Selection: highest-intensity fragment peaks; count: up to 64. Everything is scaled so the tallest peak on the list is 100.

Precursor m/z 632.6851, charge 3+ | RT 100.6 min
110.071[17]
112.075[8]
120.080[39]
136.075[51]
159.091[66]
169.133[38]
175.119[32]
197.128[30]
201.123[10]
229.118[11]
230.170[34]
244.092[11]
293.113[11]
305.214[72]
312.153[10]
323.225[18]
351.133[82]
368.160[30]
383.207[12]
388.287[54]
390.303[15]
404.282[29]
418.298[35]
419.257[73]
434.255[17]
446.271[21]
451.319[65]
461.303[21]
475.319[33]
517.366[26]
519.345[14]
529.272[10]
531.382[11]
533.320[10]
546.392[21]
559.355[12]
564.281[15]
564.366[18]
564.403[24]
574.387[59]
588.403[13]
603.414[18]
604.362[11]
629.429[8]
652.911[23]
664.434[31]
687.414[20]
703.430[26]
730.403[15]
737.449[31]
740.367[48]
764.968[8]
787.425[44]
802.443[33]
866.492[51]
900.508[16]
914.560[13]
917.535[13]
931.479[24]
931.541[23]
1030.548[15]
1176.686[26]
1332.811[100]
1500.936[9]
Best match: (tmtpro)-LGVYEVEDQLTAVR (0.99)
Modifications: a TMTpro tag on the N-terminus; Molecular formula: C78[13C]7H139N19[15N]2O27; Mass error: +0.5 ppm; Bond coverage: 11 of 13; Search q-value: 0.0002; Protein match: Prolyl endopeptidase FAP (Fap, P97321); Location: 592-605; Organism: Mus musculus; Order not fixed by the main ion series: T11-V13
Labelled peaks: 175.12 (y1) | 446.27 (y4) | 559.36 (y5) | 687.41 (y6) | 802.44 (y7) | 931.48 (y8) | 1030.55 (y9) | 418.30 (b1) | 475.32 (b2) | 574.39 (b3) | 737.45 (b4) | 866.49 (b5) | 390.30 (a1) | 546.39 (a3) | 136.08 (imm. Y) | 305.21 (intact tag)

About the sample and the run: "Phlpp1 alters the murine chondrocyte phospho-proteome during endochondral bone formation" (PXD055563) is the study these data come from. Sampled organism(s): Mus musculus. Conditions of this sample: material: chondrocytes; extract: total protein (unenriched); fraction: 12. Digestion enzyme: trypsin. The mass spectrometer used for acquisition was Orbitrap Fusion Lumos.